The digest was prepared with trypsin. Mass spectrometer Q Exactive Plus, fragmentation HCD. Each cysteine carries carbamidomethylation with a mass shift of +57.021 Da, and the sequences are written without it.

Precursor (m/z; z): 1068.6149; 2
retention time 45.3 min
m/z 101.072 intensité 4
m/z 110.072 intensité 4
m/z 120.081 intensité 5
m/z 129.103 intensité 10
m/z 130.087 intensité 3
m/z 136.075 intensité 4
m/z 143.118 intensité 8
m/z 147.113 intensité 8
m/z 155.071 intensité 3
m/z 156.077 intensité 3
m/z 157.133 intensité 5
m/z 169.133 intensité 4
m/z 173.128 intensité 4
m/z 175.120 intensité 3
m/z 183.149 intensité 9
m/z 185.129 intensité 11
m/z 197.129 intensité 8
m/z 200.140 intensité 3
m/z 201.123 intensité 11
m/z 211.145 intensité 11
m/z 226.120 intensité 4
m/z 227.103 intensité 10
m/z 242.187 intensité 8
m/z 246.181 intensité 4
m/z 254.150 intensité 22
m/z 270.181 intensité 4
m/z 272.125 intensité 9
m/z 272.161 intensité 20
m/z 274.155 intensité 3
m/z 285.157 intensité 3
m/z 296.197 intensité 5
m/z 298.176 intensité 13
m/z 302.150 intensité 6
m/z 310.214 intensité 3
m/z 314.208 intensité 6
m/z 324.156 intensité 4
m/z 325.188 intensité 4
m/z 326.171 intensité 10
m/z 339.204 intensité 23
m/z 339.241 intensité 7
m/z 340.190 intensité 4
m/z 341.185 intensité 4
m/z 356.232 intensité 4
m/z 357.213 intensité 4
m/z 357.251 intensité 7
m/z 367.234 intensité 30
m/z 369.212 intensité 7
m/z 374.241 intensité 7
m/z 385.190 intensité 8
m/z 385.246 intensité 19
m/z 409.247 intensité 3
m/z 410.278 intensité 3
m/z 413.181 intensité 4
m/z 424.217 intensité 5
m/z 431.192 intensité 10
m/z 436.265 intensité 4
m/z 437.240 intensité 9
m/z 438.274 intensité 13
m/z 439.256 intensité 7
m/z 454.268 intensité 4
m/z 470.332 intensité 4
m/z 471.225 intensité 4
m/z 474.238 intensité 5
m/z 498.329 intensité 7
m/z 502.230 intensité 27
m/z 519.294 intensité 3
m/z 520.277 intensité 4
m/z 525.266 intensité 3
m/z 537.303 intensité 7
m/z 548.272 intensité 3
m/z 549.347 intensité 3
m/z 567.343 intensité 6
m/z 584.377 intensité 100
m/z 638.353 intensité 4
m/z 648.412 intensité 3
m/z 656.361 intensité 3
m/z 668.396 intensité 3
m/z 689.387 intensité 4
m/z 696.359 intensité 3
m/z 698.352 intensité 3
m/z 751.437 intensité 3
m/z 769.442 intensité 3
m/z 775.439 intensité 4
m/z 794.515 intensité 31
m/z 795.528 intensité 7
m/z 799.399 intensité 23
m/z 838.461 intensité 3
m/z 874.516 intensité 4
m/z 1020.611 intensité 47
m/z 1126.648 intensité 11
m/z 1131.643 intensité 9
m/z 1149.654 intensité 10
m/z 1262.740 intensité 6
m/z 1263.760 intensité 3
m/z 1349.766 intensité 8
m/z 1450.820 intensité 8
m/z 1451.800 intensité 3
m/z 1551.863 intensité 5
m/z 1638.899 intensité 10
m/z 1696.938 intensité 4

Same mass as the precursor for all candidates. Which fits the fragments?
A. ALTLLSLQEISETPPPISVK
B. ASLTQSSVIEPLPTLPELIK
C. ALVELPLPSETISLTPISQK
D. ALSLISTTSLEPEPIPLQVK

Option: D; peptide: ALSLISTTSLEPEPIPLQVK.

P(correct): 0.99
Fragment assignments:
101.072 → imm. Q
129.103 → y1-H2O+
130.087 → y1-NH3+
147.113 → y1+
157.133 → a2+
173.128 → LS-CO internal
183.149 → PI-CO internal
185.129 → b2+
201.123 → LS internal
211.145 → PI internal
227.103 → EP internal
246.181 → y2+
254.150 → b3-H2O+
272.161 → b3+
296.197 → LSL-H2O internal
314.208 → LSL internal
324.156 → PEP internal
339.204 → PLQ internal
340.190 → LEP internal
356.232 → y3-H2O+
357.213 → y3-NH3+
357.251 → a4+
367.234 → b4-H2O+
374.241 → y3+
385.246 → b4+
437.240 → PEPI internal
438.274 → PLQV internal
470.332 → a5+
498.329 → b5+
584.377 → y5+
648.412 → PIPLQV internal
668.396 → b7-H2O+
769.442 → b8-H2O+
794.515 → y7+
1020.611 → y9+
1131.643 → y10-H2O+
1149.654 → y10+
1262.740 → y11+
1349.766 → y12+
1450.820 → y13+
1551.863 → y14+
1638.899 → y15+